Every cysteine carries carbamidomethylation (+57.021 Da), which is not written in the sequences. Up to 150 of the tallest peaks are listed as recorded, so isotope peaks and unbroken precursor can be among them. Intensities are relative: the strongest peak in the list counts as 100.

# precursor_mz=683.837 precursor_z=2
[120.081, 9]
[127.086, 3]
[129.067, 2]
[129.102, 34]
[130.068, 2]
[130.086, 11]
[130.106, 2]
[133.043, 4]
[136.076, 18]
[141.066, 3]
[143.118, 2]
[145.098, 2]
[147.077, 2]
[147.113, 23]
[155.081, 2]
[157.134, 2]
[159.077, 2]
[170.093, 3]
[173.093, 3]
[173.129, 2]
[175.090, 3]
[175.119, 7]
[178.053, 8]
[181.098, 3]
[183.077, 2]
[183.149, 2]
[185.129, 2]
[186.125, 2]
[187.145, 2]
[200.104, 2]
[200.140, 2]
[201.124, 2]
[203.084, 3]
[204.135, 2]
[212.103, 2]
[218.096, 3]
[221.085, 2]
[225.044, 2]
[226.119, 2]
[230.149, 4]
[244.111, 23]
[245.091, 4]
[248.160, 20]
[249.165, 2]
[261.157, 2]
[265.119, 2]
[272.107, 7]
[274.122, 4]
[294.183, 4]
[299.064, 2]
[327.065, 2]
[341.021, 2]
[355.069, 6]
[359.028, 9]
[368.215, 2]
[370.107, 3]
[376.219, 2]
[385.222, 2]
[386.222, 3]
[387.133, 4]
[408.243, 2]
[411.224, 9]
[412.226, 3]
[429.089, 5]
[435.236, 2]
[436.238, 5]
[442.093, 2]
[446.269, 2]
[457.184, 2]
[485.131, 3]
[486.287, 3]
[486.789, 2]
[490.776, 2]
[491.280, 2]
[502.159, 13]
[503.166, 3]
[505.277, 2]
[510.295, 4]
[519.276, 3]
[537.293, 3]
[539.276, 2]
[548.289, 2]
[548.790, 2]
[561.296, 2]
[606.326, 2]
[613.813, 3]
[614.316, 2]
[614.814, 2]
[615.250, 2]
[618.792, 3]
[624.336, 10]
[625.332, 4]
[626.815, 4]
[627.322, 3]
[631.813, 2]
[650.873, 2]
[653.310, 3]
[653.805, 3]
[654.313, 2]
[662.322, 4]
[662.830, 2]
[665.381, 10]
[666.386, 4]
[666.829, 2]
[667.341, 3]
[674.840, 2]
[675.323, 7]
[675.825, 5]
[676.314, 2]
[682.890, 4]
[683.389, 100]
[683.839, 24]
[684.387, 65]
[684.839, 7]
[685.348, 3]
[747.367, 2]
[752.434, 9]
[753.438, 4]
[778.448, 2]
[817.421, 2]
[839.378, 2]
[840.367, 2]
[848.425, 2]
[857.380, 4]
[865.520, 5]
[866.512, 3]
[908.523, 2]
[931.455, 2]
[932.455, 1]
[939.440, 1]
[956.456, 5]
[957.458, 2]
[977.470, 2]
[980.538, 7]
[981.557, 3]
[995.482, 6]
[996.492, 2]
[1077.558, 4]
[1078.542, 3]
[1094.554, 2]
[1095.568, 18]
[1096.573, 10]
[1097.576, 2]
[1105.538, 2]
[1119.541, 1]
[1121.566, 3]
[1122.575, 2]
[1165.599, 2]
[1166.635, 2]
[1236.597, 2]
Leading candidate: [+26.0157]-NMDDIKNVYTK, 85%
Mods: an acetaldehyde adduct on the N-terminus
Matched intensity: 44%
Backbone bonds with an ion: 10 of 10
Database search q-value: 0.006
Fragment ions:
y1 147.113
y2 248.160
y3 411.224
y4 510.295
y5 624.336
y6 752.434
y7 865.520
y8 980.538
y8^2 490.776
y9 1095.568
y9^2 548.289
y10^2 613.813
b1 141.066
b2 272.107
b3 387.133
b4 502.159
b5 615.250
b7 857.380
b8 956.456
y1-H2O 129.102
y1-NH3 130.086
y2-H2O 230.149
y5-H2O 606.326
y9-H2O 1077.558
y9-NH3 1078.542
y9-H2O^2 539.276
b3-NH3 370.107
b4-NH3 485.131
b7-H2O 839.378
b7-NH3 840.367
b8-NH3 939.440
a2 244.111
prec-H2O^2 674.840
prec-NH3^2 675.323
prec^2 683.839
internal YT 265.119
internal KNVY 505.277
imm Y 136.076
y1-H2O 13C 130.106
y2 13C 249.165
y3 13C 412.226
y8^2 13C 491.280
b4 13C 503.166
y9^2 13C 548.790
y10^2 13C 614.316
y10^2 13C2 614.814
prec-NH3^2 13C 675.825
y6 13C 753.438
b8 13C 957.458
y9 13C 1096.573
y9 13C2 1097.576

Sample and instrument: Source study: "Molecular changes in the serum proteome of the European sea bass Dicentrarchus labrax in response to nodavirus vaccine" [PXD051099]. Biological source: Dicentrarchus labrax. Conditions of this sample: material: blood serum. enzyme=trypsin. Recorded on Orbitrap Exploris 480.